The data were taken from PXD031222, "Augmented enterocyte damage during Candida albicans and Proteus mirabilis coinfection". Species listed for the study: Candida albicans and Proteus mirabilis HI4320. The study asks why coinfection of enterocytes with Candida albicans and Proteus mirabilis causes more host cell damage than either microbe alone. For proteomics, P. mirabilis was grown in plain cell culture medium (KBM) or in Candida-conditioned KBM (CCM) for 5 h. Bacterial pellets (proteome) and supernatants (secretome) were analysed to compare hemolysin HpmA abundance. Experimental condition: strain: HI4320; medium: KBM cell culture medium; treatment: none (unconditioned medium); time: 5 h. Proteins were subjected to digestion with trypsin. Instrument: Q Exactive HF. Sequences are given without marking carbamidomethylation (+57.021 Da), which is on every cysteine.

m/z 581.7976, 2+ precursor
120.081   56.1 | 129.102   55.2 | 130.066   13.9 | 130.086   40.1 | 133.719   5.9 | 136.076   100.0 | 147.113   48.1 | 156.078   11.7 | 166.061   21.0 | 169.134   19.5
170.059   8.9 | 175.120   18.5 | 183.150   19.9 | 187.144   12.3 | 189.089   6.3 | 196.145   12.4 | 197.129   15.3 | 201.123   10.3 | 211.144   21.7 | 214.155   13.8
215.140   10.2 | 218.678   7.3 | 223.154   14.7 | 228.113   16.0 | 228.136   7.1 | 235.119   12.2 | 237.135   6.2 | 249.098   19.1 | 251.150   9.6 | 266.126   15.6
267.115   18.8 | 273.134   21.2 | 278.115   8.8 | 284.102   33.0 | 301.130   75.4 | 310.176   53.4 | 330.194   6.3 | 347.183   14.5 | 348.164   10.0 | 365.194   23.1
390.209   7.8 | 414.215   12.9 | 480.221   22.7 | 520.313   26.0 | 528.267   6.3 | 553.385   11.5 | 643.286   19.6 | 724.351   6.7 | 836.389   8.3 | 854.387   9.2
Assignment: YHLNDPIYK
P(correct): 99%
Elemental formula: C55H79N13O15; Calculated monoisotopic mass: 1161.5819 Da; Bonds covered: 5 of 8; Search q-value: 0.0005; From protein: Oligopeptide transport system permease protein OppB (oppB, B4EXA9); Residues: 53-61; Species: Proteus mirabilis; Order not shown by the fragments: Y1-H2, N4-D5, P6-I7
Assignments: y1-18 129.102 | y1-17 130.086 | Y immonium 136.076 | y1 147.113 | a2 273.134 | b2 301.130 | y2 310.176 | HLN internal 365.194 | b3 414.215 | HLND internal 480.221 | y4 520.313 | b5 643.286 | b7-17 836.389